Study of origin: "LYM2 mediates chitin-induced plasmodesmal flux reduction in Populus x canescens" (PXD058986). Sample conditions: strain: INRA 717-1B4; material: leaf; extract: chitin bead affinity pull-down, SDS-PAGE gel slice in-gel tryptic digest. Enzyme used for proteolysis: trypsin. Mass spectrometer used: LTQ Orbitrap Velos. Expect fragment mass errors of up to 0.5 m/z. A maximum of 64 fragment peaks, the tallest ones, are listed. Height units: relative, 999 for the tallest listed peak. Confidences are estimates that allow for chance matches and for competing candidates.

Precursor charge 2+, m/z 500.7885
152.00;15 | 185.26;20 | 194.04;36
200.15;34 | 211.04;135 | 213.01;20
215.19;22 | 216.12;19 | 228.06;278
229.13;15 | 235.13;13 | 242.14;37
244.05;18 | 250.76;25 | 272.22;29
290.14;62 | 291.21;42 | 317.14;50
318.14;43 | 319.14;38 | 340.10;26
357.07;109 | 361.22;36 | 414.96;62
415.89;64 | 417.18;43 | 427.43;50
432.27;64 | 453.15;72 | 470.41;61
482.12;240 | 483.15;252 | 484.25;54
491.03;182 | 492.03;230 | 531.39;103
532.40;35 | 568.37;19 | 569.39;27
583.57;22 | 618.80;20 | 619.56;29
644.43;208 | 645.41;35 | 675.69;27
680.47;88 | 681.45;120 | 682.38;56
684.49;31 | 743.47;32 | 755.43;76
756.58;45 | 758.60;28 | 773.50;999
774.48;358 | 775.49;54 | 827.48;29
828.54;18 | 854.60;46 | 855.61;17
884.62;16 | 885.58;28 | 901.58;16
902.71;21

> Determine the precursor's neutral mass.
Mass (neutral) 999.562 Da, computed as (m/z − 1.00728) × 2.

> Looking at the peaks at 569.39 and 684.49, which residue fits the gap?
Gap: 115.10 | Match: aspartate (D) | Residue mass: 115.03

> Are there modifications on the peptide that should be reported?
No, nothing to report.

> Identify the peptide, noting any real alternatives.
VQELVDGIK (99%)

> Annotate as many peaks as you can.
{"y3": 317.14, "y4": 432.27, "y5": 531.39, "y6": 644.43, "y7": 773.50, "b2": 228.06, "b3": 357.07, "b4": 470.41, "b5": 569.39, "b6": 684.49, "b8": 854.60, "y2-H2O": 242.14, "y7-H2O": 755.43, "b2-NH3": 211.04, "b3-NH3": 340.10, "a2": 200.15, "precursor-H2O 2+": 492.03, "y5 M+1": 532.40, "y6 M+1": 645.41, "y7 M+1": 774.48, "b8 M+1": 855.61}

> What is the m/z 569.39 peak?
The peak at m/z 569.39 comes from b5, that is, the first 5 residues (VQELV), charge 1+.

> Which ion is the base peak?
For m/z 773.50, the assignment is y7: the last 7 residues (ELVDGIK), charge 1+.

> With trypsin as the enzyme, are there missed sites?
Zero.